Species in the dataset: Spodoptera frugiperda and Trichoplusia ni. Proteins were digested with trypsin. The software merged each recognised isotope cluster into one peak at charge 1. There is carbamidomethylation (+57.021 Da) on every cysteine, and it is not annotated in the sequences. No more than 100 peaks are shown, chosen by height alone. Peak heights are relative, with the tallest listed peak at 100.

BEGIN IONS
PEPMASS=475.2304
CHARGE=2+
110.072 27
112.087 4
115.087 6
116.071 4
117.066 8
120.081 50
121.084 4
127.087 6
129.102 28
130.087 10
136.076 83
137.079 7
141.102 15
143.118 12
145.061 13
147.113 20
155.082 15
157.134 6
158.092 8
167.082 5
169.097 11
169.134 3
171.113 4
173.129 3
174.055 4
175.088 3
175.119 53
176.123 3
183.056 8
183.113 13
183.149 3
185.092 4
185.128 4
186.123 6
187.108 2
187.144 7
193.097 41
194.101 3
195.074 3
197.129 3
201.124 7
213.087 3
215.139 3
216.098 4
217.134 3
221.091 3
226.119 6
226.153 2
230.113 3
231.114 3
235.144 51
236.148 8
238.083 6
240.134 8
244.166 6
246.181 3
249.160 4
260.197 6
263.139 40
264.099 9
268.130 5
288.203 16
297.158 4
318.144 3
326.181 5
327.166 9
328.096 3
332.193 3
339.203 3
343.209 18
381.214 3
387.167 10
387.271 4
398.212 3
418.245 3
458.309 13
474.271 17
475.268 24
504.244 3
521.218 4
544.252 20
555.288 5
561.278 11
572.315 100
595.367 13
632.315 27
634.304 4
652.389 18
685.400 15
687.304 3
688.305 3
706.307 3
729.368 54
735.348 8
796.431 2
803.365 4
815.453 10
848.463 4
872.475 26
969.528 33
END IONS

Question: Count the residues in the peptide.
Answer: Residues: 8.

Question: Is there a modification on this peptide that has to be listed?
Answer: Yes, dioxidation on W5.

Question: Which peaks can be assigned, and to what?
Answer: y1 +R = 175.119, y3 +PA = 343.209, y4 +W(+31.99) = 561.278, y5 +A = 632.315, y6 +P = 729.368, b2 +GY = 221.091, b3 +P = 318.144, y1-17 = 158.092, y3-17 = 326.181, y4-17 = 544.252, a2 = 193.097, internal PAW(+31.99) = 387.167, R-17 immonium = 112.087, Y immonium = 136.076, Y immonium 13C = 137.079, y1 13C = 176.123, a2 13C = 194.101

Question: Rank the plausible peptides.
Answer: GYPAW(+31.99)PAR (90%)

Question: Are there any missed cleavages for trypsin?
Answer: Count: 0.

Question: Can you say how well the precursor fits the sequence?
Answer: Using the theoretical m/z of 475.2300, one obtains an error of +0.9 ppm.